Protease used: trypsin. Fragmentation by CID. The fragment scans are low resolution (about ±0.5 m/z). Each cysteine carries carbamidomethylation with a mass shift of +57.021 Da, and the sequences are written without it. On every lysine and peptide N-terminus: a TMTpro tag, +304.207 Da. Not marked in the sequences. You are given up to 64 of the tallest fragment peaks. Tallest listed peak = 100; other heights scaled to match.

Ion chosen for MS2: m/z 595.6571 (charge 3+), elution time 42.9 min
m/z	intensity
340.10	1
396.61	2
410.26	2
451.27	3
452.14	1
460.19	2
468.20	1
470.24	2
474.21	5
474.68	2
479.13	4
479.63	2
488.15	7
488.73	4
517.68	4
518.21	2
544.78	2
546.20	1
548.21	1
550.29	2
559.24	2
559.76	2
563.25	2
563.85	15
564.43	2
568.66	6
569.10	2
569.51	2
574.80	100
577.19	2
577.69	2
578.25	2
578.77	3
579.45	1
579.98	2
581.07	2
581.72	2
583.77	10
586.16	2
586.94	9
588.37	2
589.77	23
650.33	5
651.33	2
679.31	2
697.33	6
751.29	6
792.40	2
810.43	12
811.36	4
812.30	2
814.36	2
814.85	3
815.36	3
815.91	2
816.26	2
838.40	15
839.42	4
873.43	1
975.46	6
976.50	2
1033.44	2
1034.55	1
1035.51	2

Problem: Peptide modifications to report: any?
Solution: No, none to report.

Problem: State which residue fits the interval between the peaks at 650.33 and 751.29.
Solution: The gap amounts to 100.96; the matching residue is threonine (T) at residue mass 101.05.

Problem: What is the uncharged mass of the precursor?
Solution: 1783.949 Da, calculated as (m/z − 1.00728) × 3.

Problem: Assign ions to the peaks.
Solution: 474.21 b5 2+, 488.15 y9 2+, 517.68 b6 2+, 586.94 y11-NH3 2+, 589.77 p-H2O 3+, 650.33 y6, 651.33 y6 isotope, 679.31 b3-H2O, 697.33 b3, 751.29 y7, 792.40 b4-H2O, 810.43 b4, 811.36 b4 isotope, 838.40 y8, 839.42 y8 isotope, 975.46 y9, 976.50 y9 isotope

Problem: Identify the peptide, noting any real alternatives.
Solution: YQTIHSTGFLASR
Certainty: secure, 98%